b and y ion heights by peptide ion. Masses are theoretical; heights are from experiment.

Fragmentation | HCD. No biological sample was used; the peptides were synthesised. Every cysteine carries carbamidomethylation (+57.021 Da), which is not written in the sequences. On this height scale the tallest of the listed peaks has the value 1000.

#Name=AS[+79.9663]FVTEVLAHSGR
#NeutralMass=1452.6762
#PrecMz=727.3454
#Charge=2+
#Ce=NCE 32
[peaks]
mz[175.119]=50 y1
mz[232.140]=30 y2
mz[319.172]=150 y3
mz[370.214]=10 y7++
mz[456.231]=270 y4
mz[485.259]=130 y9++
mz[527.268]=400 y5
mz[534.793]=50 y10++
mz[608.328]=30 y11++
mz[640.353]=560 y6
mz[739.421]=400 y7
mz[868.464]=380 y8
mz[969.511]=1000 y9
mz[1068.580]=210 y10
mz[1215.648]=20 y11
//

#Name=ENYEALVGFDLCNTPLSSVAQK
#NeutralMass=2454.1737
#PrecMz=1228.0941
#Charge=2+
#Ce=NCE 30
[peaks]
mz[147.113]=69 y1
mz[244.093]=172 b2
mz[275.171]=115 y2
mz[346.208]=310 y3
mz[407.156]=264 b3
mz[445.277]=149 y4
mz[532.309]=172 y5
mz[536.199]=138 b4
mz[607.236]=379 b5
mz[619.341]=322 y6
mz[720.320]=379 b6
mz[819.388]=149 b7
mz[829.478]=1000 y8
mz[876.410]=46 b8
mz[930.525]=230 y9
mz[1044.568]=253 y10
mz[1138.505]=34 b10
mz[1204.599]=241 y11
mz[1317.683]=207 y12
mz[1432.710]=253 y13
mz[1579.778]=161 y14
mz[1636.800]=644 y15
mz[1735.868]=126 y16
//

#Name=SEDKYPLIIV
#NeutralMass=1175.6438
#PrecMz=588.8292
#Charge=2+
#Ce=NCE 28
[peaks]
mz[118.086]=40 y1
mz[217.082]=40 b2
mz[231.170]=360 y2
mz[360.664]=50 b6++
mz[417.206]=60 b7++
mz[460.204]=30 b4
mz[473.748]=70 b8++
mz[554.391]=20 y5
mz[623.267]=110 b5
mz[720.320]=20 b6
mz[833.404]=440 b7
mz[946.488]=1000 b8
mz[960.576]=30 y8
mz[1059.572]=70 b9
//

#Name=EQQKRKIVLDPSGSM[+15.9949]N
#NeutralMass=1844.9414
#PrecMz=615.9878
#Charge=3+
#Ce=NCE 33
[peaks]
mz[133.061]=350 y1
mz[258.108]=60 b2
mz[280.096]=170 y2
mz[367.128]=40 y3
mz[386.167]=10 b3
mz[399.733]=30 b6++
mz[424.150]=20 y4
mz[456.275]=80 b7++
mz[505.809]=130 b8++
mz[562.351]=210 b9++
mz[608.234]=80 y6
mz[619.864]=1000 b10++
mz[668.391]=80 b11++
mz[670.363]=20 b5
mz[711.907]=340 b12++
mz[740.418]=570 b13++
mz[783.934]=660 b14++
mz[798.458]=20 b6
mz[857.451]=190 b15++
mz[911.542]=20 b7
mz[1010.611]=20 b8
mz[1123.695]=30 b9
mz[1238.722]=120 b10
//

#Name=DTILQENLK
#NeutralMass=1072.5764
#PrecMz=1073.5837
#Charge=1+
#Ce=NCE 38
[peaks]
mz[147.113]=240 y1
mz[217.082]=620 b2
mz[260.197]=260 y2
mz[330.166]=1000 b3
mz[374.240]=360 y3
mz[443.250]=300 b4
mz[503.282]=240 y4
mz[571.309]=40 b5
mz[631.341]=100 y5
mz[700.351]=80 b6
mz[744.425]=100 y6
//

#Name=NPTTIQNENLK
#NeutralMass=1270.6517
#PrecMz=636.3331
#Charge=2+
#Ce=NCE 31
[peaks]
mz[147.113]=500 y1
mz[212.103]=420 b2
mz[260.197]=150 y2
mz[313.151]=130 b3
mz[374.240]=230 y3
mz[414.198]=50 b4
mz[429.738]=70 y7++
mz[480.261]=40 y8++
mz[503.282]=170 y4
mz[527.282]=50 b5
mz[530.785]=40 y9++
mz[579.312]=760 y10++
mz[617.325]=500 y5
mz[745.384]=1000 y6
mz[858.468]=650 y7
mz[898.427]=50 b8
mz[959.516]=810 y8
mz[1060.563]=430 y9
mz[1125.553]=50 b10
mz[1157.616]=50 y10
//

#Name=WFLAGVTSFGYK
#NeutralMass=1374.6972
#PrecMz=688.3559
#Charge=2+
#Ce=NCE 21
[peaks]
mz[147.113]=80 y1
mz[310.176]=30 y2
mz[334.155]=860 b2
mz[367.198]=60 y3
mz[447.239]=380 b3
mz[514.266]=30 y4
mz[518.276]=200 b4
mz[521.782]=60 y10++
mz[575.298]=70 b5
mz[601.298]=100 y5
mz[674.366]=140 b6
mz[702.346]=270 y6
mz[775.414]=30 b7
mz[801.414]=70 y7
mz[858.436]=680 y8
mz[929.473]=720 y9
mz[1042.557]=1000 y10
mz[1189.625]=130 y11
mz[1229.599]=20 b11
//

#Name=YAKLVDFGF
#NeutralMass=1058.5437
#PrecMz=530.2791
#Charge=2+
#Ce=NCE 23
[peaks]
mz[166.086]=1000 y1
mz[223.108]=950 y2
mz[235.108]=320 b2
mz[363.203]=60 b3
mz[370.176]=200 y3
mz[419.229]=40 b7++
mz[447.740]=170 b8++
mz[476.287]=140 b4
mz[485.203]=250 y4
mz[575.355]=520 b5
mz[584.271]=70 y5
mz[690.382]=320 b6
mz[697.356]=80 y6
mz[825.451]=520 y7
mz[837.451]=650 b7
mz[894.472]=950 b8
mz[896.488]=180 y8
//

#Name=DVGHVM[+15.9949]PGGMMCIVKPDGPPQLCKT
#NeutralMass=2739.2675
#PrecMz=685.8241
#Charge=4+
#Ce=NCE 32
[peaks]
mz[120.066]=337 y1
mz[215.103]=188 b2
mz[248.160]=425 y2
mz[328.147]=275 b6++
mz[373.697]=75 y6++
mz[376.673]=75 b7++
mz[408.191]=438 y3
mz[409.183]=438 b4
mz[422.223]=125 y7++
mz[433.695]=938 b9++
mz[499.215]=325 b10++
mz[508.251]=525 b5
mz[521.275]=238 y4
mz[538.278]=62 y14+++
mz[556.774]=262 y10++
mz[564.735]=75 b11++
mz[581.958]=38 y15+++
mz[620.821]=275 y11++
mz[644.751]=50 b12++
mz[649.334]=88 y5
mz[655.287]=1000 b6
mz[670.356]=137 y12++
mz[696.003]=62 y19+++
mz[726.898]=225 y13++
mz[746.387]=562 y6
mz[806.913]=638 y14++
mz[809.361]=88 b8
mz[842.731]=38 y23+++
mz[843.439]=200 y7
mz[866.383]=725 b9
mz[872.433]=275 y15++
mz[900.461]=337 y8
mz[937.953]=38 y16++
mz[949.425]=100 b18++
mz[966.464]=100 y17++
mz[997.423]=462 b10
mz[1015.488]=50 y9
mz[1043.501]=75 y19++
mz[1112.541]=638 y10
mz[1128.464]=88 b11
mz[1240.635]=112 y11
mz[1288.494]=38 b12
mz[1339.704]=38 y12
//

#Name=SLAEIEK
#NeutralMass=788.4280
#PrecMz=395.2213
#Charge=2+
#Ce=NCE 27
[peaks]
mz[147.113]=60 y1
mz[201.123]=210 b2
mz[272.160]=20 b3
mz[276.155]=130 y2
mz[351.705]=20 y6++
mz[389.239]=130 y3
mz[518.282]=90 y4
mz[589.319]=1000 y5
mz[702.403]=40 y6
//

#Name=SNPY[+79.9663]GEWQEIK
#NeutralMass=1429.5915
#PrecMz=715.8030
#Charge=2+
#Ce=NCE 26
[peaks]
mz[147.113]=20 y1
mz[202.082]=50 b2
mz[260.197]=10 y2
mz[615.266]=1000 y9++
mz[672.287]=10 y10++
mz[703.377]=20 y5
mz[889.441]=30 y7
mz[1132.471]=20 y8
mz[1229.524]=80 y9
//

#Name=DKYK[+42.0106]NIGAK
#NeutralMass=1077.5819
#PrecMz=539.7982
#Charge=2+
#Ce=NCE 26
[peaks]
mz[147.113]=160 y1
mz[218.150]=80 y2
mz[244.129]=220 b2
mz[275.171]=160 y3
mz[388.255]=70 y4
mz[407.193]=110 b3
mz[418.237]=60 y7++
mz[431.227]=10 b7++
mz[482.285]=550 y8++
mz[502.298]=170 y5
mz[577.298]=50 b4
mz[672.404]=330 y6
mz[691.341]=40 b5
mz[804.425]=70 b6
mz[835.467]=1000 y7
mz[861.446]=40 b7
mz[932.484]=110 b8
//

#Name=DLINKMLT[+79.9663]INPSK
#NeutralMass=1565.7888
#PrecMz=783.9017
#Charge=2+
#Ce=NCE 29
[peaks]
mz[147.113]=260 y1
mz[229.118]=710 b2
mz[331.198]=1000 y3
mz[342.202]=280 b3
mz[445.241]=460 y4
mz[456.245]=150 b4
mz[558.325]=320 y5
mz[613.304]=220 y10++
mz[669.846]=160 y11++
mz[715.381]=240 b6
mz[726.388]=570 y12++
mz[828.465]=210 b7
mz[852.423]=150 y7
mz[983.463]=190 y8
mz[1225.601]=170 y10
//